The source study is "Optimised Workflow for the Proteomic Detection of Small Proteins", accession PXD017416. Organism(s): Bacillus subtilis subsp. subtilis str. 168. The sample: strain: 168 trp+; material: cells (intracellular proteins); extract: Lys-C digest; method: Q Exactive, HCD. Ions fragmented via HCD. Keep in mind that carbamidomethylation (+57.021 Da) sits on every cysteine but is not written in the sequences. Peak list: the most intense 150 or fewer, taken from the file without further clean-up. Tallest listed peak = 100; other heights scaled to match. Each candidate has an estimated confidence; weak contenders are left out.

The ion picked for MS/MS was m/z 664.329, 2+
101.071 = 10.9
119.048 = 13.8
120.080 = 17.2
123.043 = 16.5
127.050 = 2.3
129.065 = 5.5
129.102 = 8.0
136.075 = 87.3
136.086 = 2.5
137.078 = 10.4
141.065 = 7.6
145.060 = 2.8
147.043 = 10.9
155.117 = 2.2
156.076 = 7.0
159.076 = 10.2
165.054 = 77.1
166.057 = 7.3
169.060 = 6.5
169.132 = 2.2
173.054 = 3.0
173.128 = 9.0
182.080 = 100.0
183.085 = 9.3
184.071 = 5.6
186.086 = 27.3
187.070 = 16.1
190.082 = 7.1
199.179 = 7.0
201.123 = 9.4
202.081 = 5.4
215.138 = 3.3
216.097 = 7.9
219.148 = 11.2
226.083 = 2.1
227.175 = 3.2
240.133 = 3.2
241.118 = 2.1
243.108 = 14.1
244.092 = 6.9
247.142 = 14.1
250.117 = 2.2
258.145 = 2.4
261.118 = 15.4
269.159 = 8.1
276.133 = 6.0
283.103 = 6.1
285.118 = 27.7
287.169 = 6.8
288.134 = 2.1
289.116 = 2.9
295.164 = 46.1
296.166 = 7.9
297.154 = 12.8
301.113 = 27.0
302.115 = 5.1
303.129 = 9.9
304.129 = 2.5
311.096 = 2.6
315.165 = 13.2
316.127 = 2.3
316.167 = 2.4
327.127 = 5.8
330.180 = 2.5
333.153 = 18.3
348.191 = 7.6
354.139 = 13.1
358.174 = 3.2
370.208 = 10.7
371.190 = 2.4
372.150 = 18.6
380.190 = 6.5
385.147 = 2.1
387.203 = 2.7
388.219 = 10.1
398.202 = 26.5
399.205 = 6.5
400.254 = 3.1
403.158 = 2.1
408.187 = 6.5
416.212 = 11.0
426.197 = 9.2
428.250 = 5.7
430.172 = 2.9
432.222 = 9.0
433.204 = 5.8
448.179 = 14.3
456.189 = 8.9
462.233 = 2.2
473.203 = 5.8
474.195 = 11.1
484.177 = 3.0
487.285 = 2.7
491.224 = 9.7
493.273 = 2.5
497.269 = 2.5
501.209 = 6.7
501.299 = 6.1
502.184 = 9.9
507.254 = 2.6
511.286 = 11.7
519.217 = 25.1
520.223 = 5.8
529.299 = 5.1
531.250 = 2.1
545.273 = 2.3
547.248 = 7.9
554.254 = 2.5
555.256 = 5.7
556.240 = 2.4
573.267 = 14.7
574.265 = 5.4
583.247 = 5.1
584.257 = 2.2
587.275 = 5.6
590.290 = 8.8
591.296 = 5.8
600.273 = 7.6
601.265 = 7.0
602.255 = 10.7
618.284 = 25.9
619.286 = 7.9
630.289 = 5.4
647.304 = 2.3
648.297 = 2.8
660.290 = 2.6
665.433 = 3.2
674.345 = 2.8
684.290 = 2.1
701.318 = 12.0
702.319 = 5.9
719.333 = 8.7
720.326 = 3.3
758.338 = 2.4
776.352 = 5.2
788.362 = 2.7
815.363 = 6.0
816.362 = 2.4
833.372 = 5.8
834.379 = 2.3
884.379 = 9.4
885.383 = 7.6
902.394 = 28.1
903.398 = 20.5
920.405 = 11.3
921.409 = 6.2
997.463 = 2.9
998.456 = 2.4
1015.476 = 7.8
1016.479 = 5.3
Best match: ADGQFVTGGSILY (99%)
Molecular formula: C60H90N14O20
Backbone bonds with an ion: 11 of 12
Protein: Large ribosomal subunit protein bL27 (rpmA, P05657)
Protein's organism: Bacillus subtilis
Peak labels: immonium Q at 101.071, immonium F at 120.080, GS-H2O internal at 127.050, immonium Y at 136.075, immonium Y iso1 at 137.078, GS internal at 145.060, a2+ at 159.076, b2-H2O+ at 169.060, DG internal at 173.054, VT-CO internal at 173.128, y1+ at 182.080, y1+ iso1 at 183.085, GGS-H2O internal at 184.071, GQ internal at 186.086, b2+ at 187.070, IL-CO internal at 199.179, VT internal at 201.123, GGS internal at 202.081, a3+ at 216.097, FV-CO internal at 219.148, b3-H2O+ at 226.083, IL internal at 227.175, VTG-H2O internal at 240.133, b3+ at 244.092, FV internal at 247.142, VTG internal at 258.145, QF internal at 276.133, y2+ at 295.164, y2+ iso1 at 296.166, DGQ internal at 301.113, DGQ internal iso1 at 302.115, TGGS internal at 303.129, TGGS internal iso1 at 304.129, VTGG internal at 315.165, VTGG internal iso1 at 316.167, FVT-H2O internal at 330.180, GQF internal at 333.153, FVT internal at 348.191, b4-H2O+ at 354.139, b4+ at 372.150, GQFV internal at 432.222, DGQF internal at 448.179, a5+ at 491.224, b5-H2O+ at 501.209, b5+ at 519.217, b5+ iso1 at 520.223, a6+ at 590.290, a6+ iso1 at 591.296, b6-H2O+ at 600.273, b6+ at 618.284, b6+ iso1 at 619.286, b7-H2O+ at 701.318, b7-H2O+ iso1 at 702.319, b7+ at 719.333, b8-H2O+ at 758.338, b8+ at 776.352, b9-H2O+ at 815.363, b9-H2O+ iso1 at 816.362, b9+ at 833.372, b9+ iso1 at 834.379, b10-H2O+ at 902.394, b10-H2O+ iso1 at 903.398, b10+ at 920.405, b10+ iso1 at 921.409, b11-H2O+ at 1015.476, b11-H2O+ iso1 at 1016.479